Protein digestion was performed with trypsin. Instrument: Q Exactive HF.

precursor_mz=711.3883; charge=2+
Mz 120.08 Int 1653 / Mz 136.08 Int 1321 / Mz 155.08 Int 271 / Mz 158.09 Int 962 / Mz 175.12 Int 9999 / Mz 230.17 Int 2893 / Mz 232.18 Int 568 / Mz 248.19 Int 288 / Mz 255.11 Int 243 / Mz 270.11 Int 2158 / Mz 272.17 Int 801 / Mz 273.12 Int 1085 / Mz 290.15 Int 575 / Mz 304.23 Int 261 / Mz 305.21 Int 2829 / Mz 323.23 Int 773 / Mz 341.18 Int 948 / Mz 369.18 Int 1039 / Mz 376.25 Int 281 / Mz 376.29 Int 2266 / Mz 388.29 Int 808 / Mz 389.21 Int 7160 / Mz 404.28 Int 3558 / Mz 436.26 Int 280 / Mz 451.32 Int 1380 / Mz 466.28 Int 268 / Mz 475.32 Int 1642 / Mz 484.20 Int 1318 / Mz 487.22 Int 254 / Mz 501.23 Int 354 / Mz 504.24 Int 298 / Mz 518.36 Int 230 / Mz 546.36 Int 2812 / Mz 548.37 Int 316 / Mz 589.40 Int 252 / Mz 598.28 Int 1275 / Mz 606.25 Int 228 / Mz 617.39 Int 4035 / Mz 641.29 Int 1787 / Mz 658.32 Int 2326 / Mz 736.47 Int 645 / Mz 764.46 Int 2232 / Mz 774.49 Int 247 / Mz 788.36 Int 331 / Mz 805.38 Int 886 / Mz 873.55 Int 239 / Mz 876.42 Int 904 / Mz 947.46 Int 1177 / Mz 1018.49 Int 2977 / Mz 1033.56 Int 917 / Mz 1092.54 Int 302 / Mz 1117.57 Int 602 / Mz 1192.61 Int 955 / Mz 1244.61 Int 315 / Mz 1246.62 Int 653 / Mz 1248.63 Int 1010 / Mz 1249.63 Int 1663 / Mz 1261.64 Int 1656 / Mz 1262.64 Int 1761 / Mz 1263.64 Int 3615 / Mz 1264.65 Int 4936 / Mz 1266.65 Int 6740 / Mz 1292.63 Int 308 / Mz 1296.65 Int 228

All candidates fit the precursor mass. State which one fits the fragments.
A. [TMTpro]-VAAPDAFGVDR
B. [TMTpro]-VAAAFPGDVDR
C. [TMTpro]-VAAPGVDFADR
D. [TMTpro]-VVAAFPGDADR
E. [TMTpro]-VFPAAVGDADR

Answer: B
Looking at matched b and y ions, we get 10 for A, 15 for B, 8 for C, 4 for D and 4 for E.

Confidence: confident, 99%
Fragment matches:
Imm-F 120.08
internal PG 155.08
y1-NH3 158.09
y1 175.12
internal PGD 270.11
y2-NH3 273.12
y2 290.15
intact tag 305.21
internal PGDV 369.18
a1 376.29
y3 389.21
b1 404.28
b2 475.32
internal PGDVD 484.20
y4-NH3 487.22
y4 504.24
a3 518.36
b3 546.36
a4 589.40
b4 617.39
y6-NH3 641.29
y6 658.32
a5 736.47
b5 764.46
y7-NH3 788.36
y7 805.38
y8 876.42
y9 947.46
y10 1018.49
b8 1033.56